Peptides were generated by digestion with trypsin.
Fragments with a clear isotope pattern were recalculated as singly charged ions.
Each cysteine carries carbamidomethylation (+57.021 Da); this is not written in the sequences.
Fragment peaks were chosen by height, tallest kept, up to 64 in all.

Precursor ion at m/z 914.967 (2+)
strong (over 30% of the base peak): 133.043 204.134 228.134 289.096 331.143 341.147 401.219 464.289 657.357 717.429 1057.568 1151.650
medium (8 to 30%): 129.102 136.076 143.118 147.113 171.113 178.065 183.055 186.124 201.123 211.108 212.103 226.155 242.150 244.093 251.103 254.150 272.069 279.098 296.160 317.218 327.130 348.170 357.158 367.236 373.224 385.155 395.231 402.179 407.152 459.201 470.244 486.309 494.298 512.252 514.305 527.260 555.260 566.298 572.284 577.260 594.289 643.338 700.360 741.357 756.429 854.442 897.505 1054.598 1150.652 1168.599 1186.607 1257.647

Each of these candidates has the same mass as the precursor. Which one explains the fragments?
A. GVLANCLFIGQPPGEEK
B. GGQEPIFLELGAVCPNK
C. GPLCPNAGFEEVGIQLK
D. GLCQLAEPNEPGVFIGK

GLCQLAEPNEPGVFIGK, candidate D. A count of matched b and y ions gives 1 for A, 1 for B, 1 for C and 12 for D.

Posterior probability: 99%
Annotation: 129.10 y1-H2O; 133.04 imm(C(cam)); 143.12 a2; 147.11 y1; 171.11 b2; 186.12 y2-H2O; 204.13 y2; 254.15 internal PGV; 317.22 y3; 331.14 b3; 341.15 internal EPN; 401.22 internal PGVF; 402.18 internal LCQ; 459.20 b4; 464.29 y4; 514.31 internal PGVFI; 555.26 b5-NH3; 572.28 b5; 594.29 internal PNEPGV; 717.43 y7; 1057.57 y10; 1168.60 y11-H2O; 1186.61 y11; 1257.65 y12